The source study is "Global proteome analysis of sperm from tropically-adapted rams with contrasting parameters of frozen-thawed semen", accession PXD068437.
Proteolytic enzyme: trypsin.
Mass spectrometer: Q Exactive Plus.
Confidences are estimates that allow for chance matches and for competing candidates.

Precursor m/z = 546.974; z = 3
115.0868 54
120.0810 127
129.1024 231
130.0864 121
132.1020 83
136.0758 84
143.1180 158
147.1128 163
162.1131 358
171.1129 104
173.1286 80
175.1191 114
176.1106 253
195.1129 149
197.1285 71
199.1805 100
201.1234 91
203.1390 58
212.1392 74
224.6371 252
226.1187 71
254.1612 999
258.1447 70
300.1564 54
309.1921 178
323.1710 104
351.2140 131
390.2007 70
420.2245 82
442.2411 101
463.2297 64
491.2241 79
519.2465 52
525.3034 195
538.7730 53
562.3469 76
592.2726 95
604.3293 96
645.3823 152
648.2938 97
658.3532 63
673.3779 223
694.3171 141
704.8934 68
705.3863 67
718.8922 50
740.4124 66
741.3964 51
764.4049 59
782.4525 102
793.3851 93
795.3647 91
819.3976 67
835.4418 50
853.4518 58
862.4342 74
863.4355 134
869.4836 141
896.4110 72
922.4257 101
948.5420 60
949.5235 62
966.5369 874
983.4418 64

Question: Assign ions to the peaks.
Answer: 132.10: y1 +L | 203.14: y2 +A | 525.30: y5 +PPQ | 782.45: y7 +TR | 869.48: y8 +S | 966.54: y9 +P | 254.16: b2 +RP | 351.21: b3 +P | 176.11: b3 2+ | 224.64: b4 2+ +P | 673.38: b6 +PQ | 718.89: b13 2+ | 645.38: a6 | 195.11: internal PP | 226.12: internal PQ | 323.17: internal PPQ | 420.22: internal PPPQ | 442.24: internal PSTR

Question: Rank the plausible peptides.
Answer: RPPPPQPSTRPPQAL, 0.99

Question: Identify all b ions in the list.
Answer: b2, b3, b4, b6 and b13.

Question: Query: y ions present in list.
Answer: y1, y2, y5, y7, y8 and y9.

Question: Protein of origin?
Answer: Acrosin (JEQ12_015287, A0A836D4Z8), residues 354 to 368.

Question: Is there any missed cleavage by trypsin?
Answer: No.